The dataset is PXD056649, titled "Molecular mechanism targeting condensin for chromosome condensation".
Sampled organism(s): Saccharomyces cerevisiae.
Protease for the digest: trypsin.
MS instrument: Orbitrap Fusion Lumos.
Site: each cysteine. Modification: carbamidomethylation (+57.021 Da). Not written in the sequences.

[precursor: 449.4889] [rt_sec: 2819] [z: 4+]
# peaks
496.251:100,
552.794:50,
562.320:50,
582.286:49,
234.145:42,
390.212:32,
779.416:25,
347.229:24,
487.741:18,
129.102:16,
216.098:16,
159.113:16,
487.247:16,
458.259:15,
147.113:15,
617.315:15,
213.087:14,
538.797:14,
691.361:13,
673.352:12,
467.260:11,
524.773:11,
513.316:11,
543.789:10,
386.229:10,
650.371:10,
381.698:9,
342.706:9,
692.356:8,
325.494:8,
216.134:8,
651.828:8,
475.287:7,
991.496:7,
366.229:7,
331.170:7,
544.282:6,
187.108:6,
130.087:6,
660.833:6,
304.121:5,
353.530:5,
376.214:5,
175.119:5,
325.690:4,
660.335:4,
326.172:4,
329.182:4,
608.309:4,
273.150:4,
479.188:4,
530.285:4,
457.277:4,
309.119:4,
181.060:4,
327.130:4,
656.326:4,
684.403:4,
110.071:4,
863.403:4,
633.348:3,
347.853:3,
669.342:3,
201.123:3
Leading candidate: KLRDHEPDLESQISK 99%
Elemental formula: C76H127N23O27; Precursor mass error: -0.4 ppm; Bonds covered: 10 of 14; Taxon: Saccharomyces cerevisiae; Observed mass: 1793.926 Da
Peak assignments:
147.11	y1 +K
234.15	y2 +S
347.23	y3 +I
475.29	y4 +Q
562.32	y5 +S
691.36	y6 +E
513.32	b4
650.37	b5 +H
325.69	b5++
779.42	b6 +E
390.21	b6++
991.50	b8 +PD
496.25	b8++
331.17	b8+++
552.79	b9++ +L
617.32	b10++ +E
660.83	b11++ +S
129.10	y1-H2O
130.09	y1-NH3
216.13	y2-H2O
457.28	y4-H2O
458.26	y4-NH3
273.15	y5-NH3++
673.35	y6-H2O
633.35	b5-NH3
381.70	b6-NH3++
487.25	b8-H2O++
487.74	b8-NH3++
543.79	b9-H2O++
544.28	b9-NH3++
608.31	b10-H2O++
651.83	b11-H2O++
201.12	IS internal
213.09	PD internal
216.10	SQ internal
326.17	PDL internal
329.18	SQI internal
479.19	DHEP internal
110.07	immonium H